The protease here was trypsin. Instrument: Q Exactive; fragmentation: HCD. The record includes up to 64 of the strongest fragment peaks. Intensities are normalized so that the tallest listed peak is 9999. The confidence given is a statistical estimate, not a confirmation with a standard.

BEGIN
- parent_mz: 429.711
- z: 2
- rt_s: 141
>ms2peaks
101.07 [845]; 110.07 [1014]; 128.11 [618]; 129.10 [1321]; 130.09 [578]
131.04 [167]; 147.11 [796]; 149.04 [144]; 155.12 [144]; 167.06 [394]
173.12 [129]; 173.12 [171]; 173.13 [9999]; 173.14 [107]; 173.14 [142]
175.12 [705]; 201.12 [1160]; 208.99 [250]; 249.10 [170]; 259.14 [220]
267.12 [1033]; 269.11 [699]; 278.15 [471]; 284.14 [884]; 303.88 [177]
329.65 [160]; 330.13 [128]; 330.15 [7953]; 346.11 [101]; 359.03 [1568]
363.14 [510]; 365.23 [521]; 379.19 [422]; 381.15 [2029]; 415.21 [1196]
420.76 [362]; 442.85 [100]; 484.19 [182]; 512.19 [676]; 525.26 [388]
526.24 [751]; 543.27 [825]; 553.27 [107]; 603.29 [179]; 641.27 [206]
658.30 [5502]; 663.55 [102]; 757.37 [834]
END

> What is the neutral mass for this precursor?
Applying (m/z − 1.00728) × 2 yields 857.407 Da.

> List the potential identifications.
1) TVDQHMK (very high, 99%)

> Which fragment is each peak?
147.11 y1, 278.15 y2, 415.21 y3, 543.27 y4, 658.30 y5, 329.65 y5^2, 757.37 y6, 379.19 y6^2, 201.12 b2, 129.10 y1-H2O, 130.09 y1-NH3, 525.26 y4-H2O, 526.24 y4-NH3, 641.27 y5-NH3, 173.13 a2, 269.11 int HM, 381.15 int DQH, 512.19 int DQHM, 101.07 imm(Q), 110.07 imm(H)

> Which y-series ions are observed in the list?
y1, y2, y3, y4, y5 and y6.

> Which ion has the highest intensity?
The signal at m/z 173.13 is annotated a2: the first 2 residues (TV), charge 1+, minus CO.